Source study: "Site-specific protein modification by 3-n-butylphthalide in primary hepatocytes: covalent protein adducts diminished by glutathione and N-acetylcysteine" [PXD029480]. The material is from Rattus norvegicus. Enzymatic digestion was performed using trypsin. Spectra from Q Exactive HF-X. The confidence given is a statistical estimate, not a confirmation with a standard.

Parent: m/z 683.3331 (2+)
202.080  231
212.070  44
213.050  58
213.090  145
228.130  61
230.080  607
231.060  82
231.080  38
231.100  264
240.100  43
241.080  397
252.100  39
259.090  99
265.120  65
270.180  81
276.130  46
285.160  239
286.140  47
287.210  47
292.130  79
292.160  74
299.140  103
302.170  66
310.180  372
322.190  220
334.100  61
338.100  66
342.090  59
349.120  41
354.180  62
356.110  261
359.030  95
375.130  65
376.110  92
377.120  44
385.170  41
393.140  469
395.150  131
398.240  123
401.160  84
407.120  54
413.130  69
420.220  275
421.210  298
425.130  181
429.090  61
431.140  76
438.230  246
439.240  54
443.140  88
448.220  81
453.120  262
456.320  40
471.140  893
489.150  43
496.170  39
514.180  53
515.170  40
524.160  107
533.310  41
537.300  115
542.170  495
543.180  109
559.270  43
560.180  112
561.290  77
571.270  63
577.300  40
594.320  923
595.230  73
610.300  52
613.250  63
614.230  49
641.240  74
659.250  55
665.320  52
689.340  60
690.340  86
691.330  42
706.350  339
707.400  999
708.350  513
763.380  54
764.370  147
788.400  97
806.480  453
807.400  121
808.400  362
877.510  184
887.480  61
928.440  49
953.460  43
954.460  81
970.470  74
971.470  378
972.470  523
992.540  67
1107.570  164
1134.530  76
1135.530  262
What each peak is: y_2 +YK (310.180); y_3 +Q (438.230); y_4 +V (537.300); y_5 +G (594.320); y_6 +I (707.400); y_7 +V (806.480); y_8 +A (877.510); y_9 +D (992.540); y_10 +D (1107.570); b_2 +EE (259.090); b_4 +DD (489.150); b_5 +A (560.180); b_6 +V (659.250); b_9 +IGV (928.440); y_3-H2O (420.220); y_3-NH3 (421.210); y_5-NH3 (577.300); y_11-NH3 2+ (610.300); b_2-H2O (241.080); b_3-H2O (356.110); b_4-H2O (471.140); b_5-H2O (542.170); b_6-H2O (641.240); a_2 (231.100); internal-DD (231.060); internal-VIG (270.180); internal-DAV (286.140); internal-QY (292.130); internal-IGVQ (398.240); internal-EDDA (431.140); internal-GVQY (448.220)
Suggested sequence: EEDDAVIGVQYK (almost certain, 99%)
Modified residues: none
Chemical formula: C59H92N14O23
Monoisotopic mass: 1364.6460 Da
Share of listed intensity explained: 47%
Cleavages seen: 9 of 11
Protein match: Squalene monooxygenase (Sqle, P52020)
Position in protein: 254-265